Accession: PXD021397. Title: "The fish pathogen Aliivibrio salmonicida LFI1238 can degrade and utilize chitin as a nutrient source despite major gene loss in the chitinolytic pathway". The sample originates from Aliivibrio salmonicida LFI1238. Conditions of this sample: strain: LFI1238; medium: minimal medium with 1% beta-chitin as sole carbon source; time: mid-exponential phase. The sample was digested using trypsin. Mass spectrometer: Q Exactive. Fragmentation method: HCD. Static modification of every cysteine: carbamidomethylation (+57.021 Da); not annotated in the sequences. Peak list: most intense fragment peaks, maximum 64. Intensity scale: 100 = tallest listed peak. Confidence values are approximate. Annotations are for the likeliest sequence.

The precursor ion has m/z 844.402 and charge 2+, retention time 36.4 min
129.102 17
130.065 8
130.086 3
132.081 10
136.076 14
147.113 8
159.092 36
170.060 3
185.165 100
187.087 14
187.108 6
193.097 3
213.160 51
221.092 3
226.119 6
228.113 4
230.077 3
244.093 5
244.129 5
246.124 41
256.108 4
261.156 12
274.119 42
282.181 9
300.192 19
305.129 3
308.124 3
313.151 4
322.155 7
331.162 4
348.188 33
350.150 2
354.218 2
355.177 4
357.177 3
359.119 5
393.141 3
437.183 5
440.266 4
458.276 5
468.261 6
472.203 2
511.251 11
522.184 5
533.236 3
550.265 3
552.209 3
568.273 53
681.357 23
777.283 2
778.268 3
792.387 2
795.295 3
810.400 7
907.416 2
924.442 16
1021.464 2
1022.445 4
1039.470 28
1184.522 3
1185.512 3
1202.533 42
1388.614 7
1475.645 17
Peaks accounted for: y1 at 147.11, y2 at 261.16, y3 at 348.19, y4 at 511.25, y5 at 568.27, y6 at 681.36, y7 at 810.40, y8 at 924.44, y9 at 1039.47, y10 at 1202.53, y11 at 1388.61, y12 at 1475.65, b2 at 213.16, b3 at 300.19, y1-H2O at 129.10, y1-NH3 at 130.09, y2-NH3 at 244.13, y3-NH3 at 331.16, y5-H2O at 550.27, y7-H2O at 792.39, y8-NH3 at 907.42, y9-H2O at 1021.46, y9-NH3 at 1022.45, y10-H2O at 1184.52, y10-NH3 at 1185.51, b3-H2O at 282.18, b4-H2O at 468.26, a2 at 185.17, int(VS) at 187.11, int(GY-CO) at 193.10, int(GY) at 221.09, int(DN) at 230.08, int(NE) at 244.09, int(SW-CO) at 246.12, int(SW-H2O) at 256.11, int(SW) at 274.12, int(GYS) at 308.12, int(WY-CO) at 322.16, int(WY) at 350.15, int(NEI) at 357.18, int(DNE) at 359.12, int(YDN) at 393.14, int(SWY) at 437.18, int(DNEI) at 472.20, int(YDNE) at 522.18, int(SWYD) at 552.21, Y immonium at 136.08, W immonium at 159.09
Assignment: LVSWYDNEIGYSNK
Confidence: 0.99
Theoretical neutral mass: 1686.7890 Da | Matched intensity: 90% | Bonds covered: 12 of 13 | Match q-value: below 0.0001 | Protein: Glyceraldehyde-3-phosphate dehydrogenase (gap, B6ENP0) | Position in protein: 307-320 | Species: Aliivibrio salmonicida | Residues whose order the peaks leave open: L1-V2